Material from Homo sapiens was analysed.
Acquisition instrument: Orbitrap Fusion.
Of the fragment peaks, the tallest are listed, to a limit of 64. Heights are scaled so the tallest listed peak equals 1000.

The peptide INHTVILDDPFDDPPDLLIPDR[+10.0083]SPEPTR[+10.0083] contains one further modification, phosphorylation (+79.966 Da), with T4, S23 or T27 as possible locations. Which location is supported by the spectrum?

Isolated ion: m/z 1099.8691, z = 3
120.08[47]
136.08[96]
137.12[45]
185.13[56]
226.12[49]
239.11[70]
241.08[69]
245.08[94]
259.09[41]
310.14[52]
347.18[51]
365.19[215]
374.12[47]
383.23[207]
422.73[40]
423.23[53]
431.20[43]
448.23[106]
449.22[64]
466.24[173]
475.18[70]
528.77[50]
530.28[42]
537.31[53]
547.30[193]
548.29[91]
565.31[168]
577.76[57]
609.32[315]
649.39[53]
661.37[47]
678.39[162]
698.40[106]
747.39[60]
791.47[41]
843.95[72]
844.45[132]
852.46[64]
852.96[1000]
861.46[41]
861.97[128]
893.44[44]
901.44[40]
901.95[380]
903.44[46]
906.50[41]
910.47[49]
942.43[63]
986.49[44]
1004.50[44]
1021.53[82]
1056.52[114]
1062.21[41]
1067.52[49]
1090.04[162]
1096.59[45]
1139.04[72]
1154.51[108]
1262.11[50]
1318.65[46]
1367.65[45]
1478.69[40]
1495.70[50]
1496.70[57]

For y3 at 383.23 and y5 at 609.32, S23 gives a match and placement on T27 gives none. A modification at S23 accounts for b4 at 466.24, b5 at 565.31 and y15 2+ at 901.95, whereas one at T4 does not. The modification is assigned to S23: INHTVILDDPFDDPPDLLIPDR[+10.0083]S[+79.9663]PEPTR[+10.0083].

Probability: 0.99
Fragment annotation: y15-H3PO4 2+ (852.96); y15 2+ (901.95); y5 (609.32); b3 (365.19); y3 (383.23); b5-H2O (547.30); b4 (466.24); b5 (565.31); y19-H3PO4 2+ (1090.04); b6 (678.39); y7-H3PO4 (844.45); y9-H3PO4 (1056.52); y9 (1154.51); b4-H2O (448.23); y12-H3PO4 2+ (698.40); b5-H2O 13C (548.29); b9 (1021.53); y19 2+ (1139.04); internal DDPF (475.18); internal HT (239.11); b4-NH3 (449.22); y7 (942.43); y12 2+ (747.39); y9 2+ (577.76); b13 13C (1496.70); y1 (185.13); internal PPDLLI (649.39); a5 (537.31); internal PPDL (423.23); internal DPP (310.14); b3-H2O (347.18); y9-H3PO4 2+ (528.77); b13 (1495.70); y16-H3PO4 2+ (910.47); b6-NH3 (661.37); imm(F) (120.08); y15-NH3 2+ (893.44); b9-NH3 (1004.50); b7 (791.47); b8 (906.50); y7-H3PO4 2+ (422.73); b13-NH3 (1478.69)